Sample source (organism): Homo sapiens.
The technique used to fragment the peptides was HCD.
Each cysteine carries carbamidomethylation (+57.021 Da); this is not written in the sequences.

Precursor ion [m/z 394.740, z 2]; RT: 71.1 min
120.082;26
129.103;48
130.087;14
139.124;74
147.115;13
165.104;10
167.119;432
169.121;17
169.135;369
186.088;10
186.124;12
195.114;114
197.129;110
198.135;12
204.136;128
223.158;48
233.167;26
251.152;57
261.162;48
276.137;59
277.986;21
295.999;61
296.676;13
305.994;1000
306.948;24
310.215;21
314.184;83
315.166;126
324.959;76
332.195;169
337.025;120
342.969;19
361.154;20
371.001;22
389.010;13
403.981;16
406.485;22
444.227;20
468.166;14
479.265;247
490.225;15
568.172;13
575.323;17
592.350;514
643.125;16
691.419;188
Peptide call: PVLFQGK (confidence 99%)
Modified residues: none
Molecular formula: C38H61N9O9
Order not fixed by the main ion series: none
Ions assigned:
147.115 y1+
204.136 y2+
332.195 y3+
479.265 y4+
592.350 y5+
296.676 y5++
691.419 y6+
197.129 b2+
310.215 b3+
129.103 y1-H2O+
130.087 y1-NH3+
186.124 y2-H2O+
314.184 y3-H2O+
315.166 y3-NH3+
575.323 y5-NH3+
169.135 a2+
186.088 int. QG
233.167 int. LF-CO
261.162 int. LF
276.137 int. FQ
120.082 F immonium
198.135 b2+ 13C